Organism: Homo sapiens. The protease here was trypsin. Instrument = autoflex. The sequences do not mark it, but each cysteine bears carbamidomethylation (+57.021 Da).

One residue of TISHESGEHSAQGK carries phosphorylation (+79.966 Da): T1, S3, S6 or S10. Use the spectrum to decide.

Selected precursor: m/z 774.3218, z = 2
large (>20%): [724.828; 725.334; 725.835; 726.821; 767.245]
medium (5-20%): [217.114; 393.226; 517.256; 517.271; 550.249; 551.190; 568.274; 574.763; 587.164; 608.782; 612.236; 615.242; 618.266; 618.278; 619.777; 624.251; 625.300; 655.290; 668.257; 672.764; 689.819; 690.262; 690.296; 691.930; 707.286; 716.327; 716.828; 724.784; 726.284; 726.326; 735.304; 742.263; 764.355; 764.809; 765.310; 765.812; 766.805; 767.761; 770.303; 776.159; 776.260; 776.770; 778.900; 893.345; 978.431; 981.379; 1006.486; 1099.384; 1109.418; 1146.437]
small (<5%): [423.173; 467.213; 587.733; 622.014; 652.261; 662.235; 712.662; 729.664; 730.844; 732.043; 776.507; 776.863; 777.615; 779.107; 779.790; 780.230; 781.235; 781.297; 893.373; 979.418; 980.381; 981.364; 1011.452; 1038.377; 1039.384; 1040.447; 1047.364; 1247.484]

Fits S10, not S6: y6 at 707.286, y8 at 893.345 and b9 at 978.431. The signal assigned to b5 at 568.274, y6 at 707.286 and y10 at 1109.418 is compatible with S10 and not with S3. For b5 at 568.274, y6 at 707.286 and y10 at 1109.418, S10 gives a match and placement on T1 gives none. Localized to S10: TISHESGEHS[Phospho]AQGK.

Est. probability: 99%
Labelled peaks: 568.274 b5, 574.763 y11-H3PO4^2, 615.242 y11-NH3^2, 618.278 y12-H3PO4^2, 672.764 b12^2, 690.262 y6-NH3, 707.286 y6, 725.334 precursor-H3PO4^2, 725.835 precursor-H3PO4^2+i, 765.310 precursor-H2O^2, 765.812 precursor-NH3^2, 893.345 y8, 978.431 b9, 980.381 y9, 1011.452 y10-H3PO4, 1109.418 y10